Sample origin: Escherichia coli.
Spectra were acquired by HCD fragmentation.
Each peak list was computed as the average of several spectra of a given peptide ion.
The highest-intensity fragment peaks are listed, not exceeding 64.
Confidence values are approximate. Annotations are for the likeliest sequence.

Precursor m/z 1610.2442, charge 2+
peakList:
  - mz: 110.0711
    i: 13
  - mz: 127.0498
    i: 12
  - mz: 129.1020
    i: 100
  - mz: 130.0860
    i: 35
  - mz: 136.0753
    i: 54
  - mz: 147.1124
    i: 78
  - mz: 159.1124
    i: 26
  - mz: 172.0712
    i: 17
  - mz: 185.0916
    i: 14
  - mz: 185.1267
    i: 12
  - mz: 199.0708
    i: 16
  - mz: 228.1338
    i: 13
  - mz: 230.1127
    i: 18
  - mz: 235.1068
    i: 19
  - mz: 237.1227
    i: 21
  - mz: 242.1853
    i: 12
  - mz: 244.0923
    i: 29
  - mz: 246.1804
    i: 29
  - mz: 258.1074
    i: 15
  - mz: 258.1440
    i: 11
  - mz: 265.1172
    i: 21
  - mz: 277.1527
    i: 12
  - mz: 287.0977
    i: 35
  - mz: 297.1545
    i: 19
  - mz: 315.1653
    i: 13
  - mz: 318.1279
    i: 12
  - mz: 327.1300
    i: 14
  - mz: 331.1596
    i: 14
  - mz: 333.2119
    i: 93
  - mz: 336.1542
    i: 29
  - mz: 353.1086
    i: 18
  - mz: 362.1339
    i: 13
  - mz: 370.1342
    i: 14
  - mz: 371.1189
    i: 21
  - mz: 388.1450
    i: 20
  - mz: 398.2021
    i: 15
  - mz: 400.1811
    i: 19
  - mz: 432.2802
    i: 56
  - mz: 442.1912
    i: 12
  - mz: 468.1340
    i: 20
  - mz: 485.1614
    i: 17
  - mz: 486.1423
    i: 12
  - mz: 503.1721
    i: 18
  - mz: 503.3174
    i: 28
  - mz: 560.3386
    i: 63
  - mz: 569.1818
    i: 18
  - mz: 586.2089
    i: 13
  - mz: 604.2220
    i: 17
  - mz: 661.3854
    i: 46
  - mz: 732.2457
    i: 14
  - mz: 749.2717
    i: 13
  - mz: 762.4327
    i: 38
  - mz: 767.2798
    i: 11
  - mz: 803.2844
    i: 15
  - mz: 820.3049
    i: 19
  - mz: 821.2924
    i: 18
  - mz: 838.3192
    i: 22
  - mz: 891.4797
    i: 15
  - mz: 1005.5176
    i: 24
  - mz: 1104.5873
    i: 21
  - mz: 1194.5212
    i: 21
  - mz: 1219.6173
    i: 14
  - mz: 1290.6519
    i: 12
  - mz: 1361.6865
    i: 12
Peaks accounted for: y1 at 147.1124, y2 at 246.1804, y3 at 333.2119, y4 at 432.2802, y5 at 503.3174, y6 at 560.3386, y7 at 661.3854, y8 at 762.4327, y9 at 891.4797, y10 at 1005.5176, y11 at 1104.5873, y12 at 1219.6173, y13 at 1290.6519, y14 at 1361.6865, b2 at 172.0712, b3 at 287.0977, b4 at 388.1450, b5 at 503.1721, b6 at 604.2220, b7 at 767.2798, b8 at 838.3192, b11 at 1194.5212, y1-H2O at 129.1020, y1-NH3 at 130.0860, b4-H2O at 370.1342, b4-NH3 at 371.1189, b5-H2O at 485.1614, b5-NH3 at 486.1423, b6-H2O at 586.2089, b7-H2O at 749.2717, b8-H2O at 820.3049, b8-NH3 at 821.2924, internal-AL at 185.1267, internal-GAV at 228.1338, internal-TGA at 230.1127, internal-YA at 235.1068, internal-TY-CO at 237.1227, internal-LK at 242.1853, internal-NE at 244.0923, internal-AAD at 258.1074, internal-AVS at 258.1440, internal-TY at 265.1172, internal-LY at 277.1527, internal-GAVS at 315.1653, internal-TDT at 318.1279, internal-TTGA at 331.1596, internal-TYA at 336.1542, internal-ADVN at 400.1811, immonium Y at 136.0753
Rank 1: GNDTDTYALKDTN(deam)GN(deam)LYAADVNETTGAVSVK [very high]
Elemental formula: C135H211N35O56 | Calculated monoisotopic mass: 3218.4739 Da | Share of listed intensity explained: 84% | Backbone bonds with an ion: 22 of 30 | Taxon: Escherichia coli | Order not fixed by the main ion series: G1-N2, L9-D11, T12-Y17